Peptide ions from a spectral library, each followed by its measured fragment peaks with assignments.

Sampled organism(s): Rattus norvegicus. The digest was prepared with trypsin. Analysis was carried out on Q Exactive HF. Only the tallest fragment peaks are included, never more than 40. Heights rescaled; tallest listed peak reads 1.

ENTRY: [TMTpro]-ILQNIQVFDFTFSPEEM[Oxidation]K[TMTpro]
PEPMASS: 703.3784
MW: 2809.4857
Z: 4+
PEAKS
120.081 [0.45] immonium F
174.055 [0.09]
183.149 [0.08]
200.139 [0.08]
227.103 [0.09] internal PE
263.103 [0.11] internal FD
418.298 [0.36] b1
451.320 [0.28] y1
493.208 [0.07]
516.293 [0.27]
531.383 [0.35] b2
533.325 [0.39]
534.358 [0.12] y2-64
587.330 [0.23]
598.355 [0.15] y2
646.410 [0.49]
659.441 [0.48] b3
663.400 [0.10] y3-64
700.414 [0.09]
727.398 [0.14] y3
773.484 [1.00] b4
797.467 [0.49]
812.484 [0.10]
830.494 [0.11]
856.441 [0.07] y4
858.576 [0.07] a5
886.568 [0.40] b5
889.495 [0.33] y5-64
953.493 [0.62] y5
976.523 [0.09] y6-64
998.510 [0.07]
1014.627 [0.20] b6
1015.536 [0.08]
1040.525 [0.20] y6
1113.695 [0.15] b7
1130.563 [0.12]
1310.660 [0.07]
1949.115 [0.15]
1953.132 [0.17]
2109.251 [0.33]
END
Confidence: 99%

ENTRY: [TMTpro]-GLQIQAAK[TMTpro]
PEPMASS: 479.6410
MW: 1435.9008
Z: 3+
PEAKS
155.081 [0.03]
172.108 [0.02] internal QA-28
197.128 [0.07]
200.103 [0.02] internal QA
230.170 [0.03]
233.180 [0.03]
242.150 [0.07] internal LQ
261.682 [0.03] y2^2
302.193 [0.06]
305.214 [0.05] intact tag
336.224 [0.02]
352.225 [0.05]
362.236 [0.19] b1
404.283 [0.07]
406.187 [0.02]
447.325 [0.07] a2
450.317 [0.03]
451.320 [0.29] y1
474.317 [0.06]
475.320 [0.46] b2
491.344 [0.02]
492.347 [0.18]
505.256 [0.02]
517.367 [0.09]
521.354 [0.04]
522.357 [0.32] y2
575.384 [0.11] a3
592.392 [0.04]
593.394 [0.34] y3
602.376 [0.10]
603.379 [1.00] b3
616.435 [0.03]
619.298 [0.04]
688.468 [0.04] a4
704.426 [0.11] y4-17
715.459 [0.02]
716.463 [0.19] b4
720.345 [0.03]
721.453 [0.08] y4
821.393 [0.03]
END
Confidence: 99%